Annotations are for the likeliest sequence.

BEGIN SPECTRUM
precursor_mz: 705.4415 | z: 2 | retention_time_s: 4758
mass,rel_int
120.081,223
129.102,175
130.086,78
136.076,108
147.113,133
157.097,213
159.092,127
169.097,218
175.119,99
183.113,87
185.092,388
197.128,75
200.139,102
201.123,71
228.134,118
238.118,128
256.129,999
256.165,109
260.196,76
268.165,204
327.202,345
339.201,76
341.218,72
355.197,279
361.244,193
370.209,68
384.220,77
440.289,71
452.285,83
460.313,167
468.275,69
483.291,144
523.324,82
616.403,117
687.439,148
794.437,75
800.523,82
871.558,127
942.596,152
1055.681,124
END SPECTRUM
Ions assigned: 147.11 is y1, 260.20 is y2, 361.24 is y3, 460.31 is y4, 616.40 is y6, 687.44 is y7, 800.52 is y8, 871.56 is y9, 942.60 is y10, 1055.68 is y11, 185.09 is b2, 256.13 is b3, 355.20 is b4, 129.10 is y1-18, 130.09 is y1-17, 238.12 is b3-18, 157.10 is a2, 228.13 is a3, 327.20 is a4, 169.10 is int. PA, 183.11 is int. VT-18, 201.12 is int. VT, 256.17 is int. LAA, 268.17 is int. PAV, 341.22 is int. IAGV, 452.29 is int. PAVLA, 523.32 is int. PAVLAA
Top hit: SPAVLAAIAGVVTIK - 0.99
PTMs: none | Chemical formula: C65H116N16O18 | Calculated mass: 1408.8654 Da | Error: +2.2 ppm | Explained intensity: 79% | Bond coverage: 12 of 14 | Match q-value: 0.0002 | From protein: DNA-directed RNA polymerase subunit beta' (rpoC, Q73JJ8) | Residues: 1161-1175 | Residues whose order the peaks leave open: S1-P2, G10-V11

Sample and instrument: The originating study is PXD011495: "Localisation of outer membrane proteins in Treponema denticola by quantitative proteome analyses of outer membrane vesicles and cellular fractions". The origin of the sample is Treponema denticola ATCC 35405. Recorded for this sample: strain: ATCC 35405. Proteins were digested with trypsin. What were the spectra measured on? Q Exactive.